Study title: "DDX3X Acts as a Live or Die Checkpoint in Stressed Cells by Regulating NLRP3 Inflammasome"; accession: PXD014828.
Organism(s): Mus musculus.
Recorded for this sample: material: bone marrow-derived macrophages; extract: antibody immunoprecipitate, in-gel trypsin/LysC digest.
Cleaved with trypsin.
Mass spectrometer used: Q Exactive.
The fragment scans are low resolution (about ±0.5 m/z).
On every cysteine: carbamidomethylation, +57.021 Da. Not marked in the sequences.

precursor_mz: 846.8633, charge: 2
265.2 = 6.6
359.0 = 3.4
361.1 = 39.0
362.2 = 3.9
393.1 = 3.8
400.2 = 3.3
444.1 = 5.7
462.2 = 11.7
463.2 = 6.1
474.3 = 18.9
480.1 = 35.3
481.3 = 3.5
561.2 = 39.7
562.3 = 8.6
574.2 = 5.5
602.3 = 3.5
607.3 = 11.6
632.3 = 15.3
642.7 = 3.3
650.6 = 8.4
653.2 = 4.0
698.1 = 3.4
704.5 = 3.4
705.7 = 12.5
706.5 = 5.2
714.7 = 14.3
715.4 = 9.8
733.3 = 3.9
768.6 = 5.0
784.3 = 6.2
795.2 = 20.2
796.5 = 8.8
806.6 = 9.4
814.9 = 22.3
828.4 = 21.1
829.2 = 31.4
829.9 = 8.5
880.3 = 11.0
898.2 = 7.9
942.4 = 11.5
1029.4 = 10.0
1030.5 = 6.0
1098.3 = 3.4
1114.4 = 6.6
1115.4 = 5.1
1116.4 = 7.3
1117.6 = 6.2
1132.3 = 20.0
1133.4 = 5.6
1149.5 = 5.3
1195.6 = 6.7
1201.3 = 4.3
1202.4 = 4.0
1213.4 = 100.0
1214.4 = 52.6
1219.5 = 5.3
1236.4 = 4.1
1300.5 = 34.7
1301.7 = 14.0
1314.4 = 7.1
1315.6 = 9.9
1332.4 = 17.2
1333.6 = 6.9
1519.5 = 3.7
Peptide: M(diox)TQSPSSM(ox)YASLGER [80%]
Ion assignments:
y3: 361.1
y4: 474.3
y5: 561.2
y6: 632.3
y7: 795.2
y8: 942.4
y9: 1029.4
y10: 1116.4
y11: 1213.4
y11++: 607.3
y12: 1300.5
y12++: 650.6
y13++: 714.7
b3: 393.1
b4: 480.1
b8: 898.2
b10: 1132.3
b11: 1219.5
b12: 1332.4
y10-H2O: 1098.3
b4-H2O: 462.2
b7-H2O: 733.3
b8-H2O: 880.3
b10-H2O: 1114.4
b11-H2O: 1201.3
b12-H2O: 1314.4
y3 isotope: 362.2
b4 isotope: 481.3
y5 isotope: 562.3
y9 isotope: 1030.5
y10 isotope: 1117.6
b10 isotope: 1133.4
y11 isotope: 1214.4
b12 isotope: 1333.6